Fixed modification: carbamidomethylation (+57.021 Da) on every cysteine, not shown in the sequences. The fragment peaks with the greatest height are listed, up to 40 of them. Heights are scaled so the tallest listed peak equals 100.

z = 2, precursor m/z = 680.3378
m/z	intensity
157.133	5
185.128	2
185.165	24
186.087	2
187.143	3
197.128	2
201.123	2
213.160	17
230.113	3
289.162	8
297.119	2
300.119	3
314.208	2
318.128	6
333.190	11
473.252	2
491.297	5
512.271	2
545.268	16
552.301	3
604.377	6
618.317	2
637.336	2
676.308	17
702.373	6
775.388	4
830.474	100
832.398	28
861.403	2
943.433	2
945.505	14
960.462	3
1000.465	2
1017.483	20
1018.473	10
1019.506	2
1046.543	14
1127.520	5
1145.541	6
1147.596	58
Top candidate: ITQGQGVMPDGTR
Certainty: 99%
Modifications: none
Chemical formula: C55H94N18O20S
Theoretical neutral mass: 1358.6612 Da
Mass error: -0.1 ppm
Matched intensity: 28%
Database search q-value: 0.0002
From protein: S-(hydroxymethyl)glutathione dehydrogenase (LOC113497863, A0A7E5VYK9)
Species: Trichoplusia ni
Precursor neutral mass: 1358.661 Da
Order taken from the database: I1-T2, P9-D10, G11-R13
Annotation: 187.14 (a2), 197.13 (b2-H2O), 333.19 (y3), 545.27 (y5), 676.31 (y6), 775.39 (y7), 832.40 (y8), 943.43 (y9-NH3), 960.46 (y9), 1000.47 (y10-NH3), 1017.48 (y10), 1127.52 (y11-H2O), 1145.54 (y11)

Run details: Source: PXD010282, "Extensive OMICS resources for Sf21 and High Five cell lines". Species in the dataset: Spodoptera frugiperda and Trichoplusia ni. Sample details: strain: High Five; material: cells; extract: tryptic peptides, high pH reversed-phase prefractionated; method: MaxQuant Andromeda peak list, HCD FTMS. The proteins were cleaved with trypsin. Where isotope peaks gave a fragment's charge, it was converted to its singly charged m/z.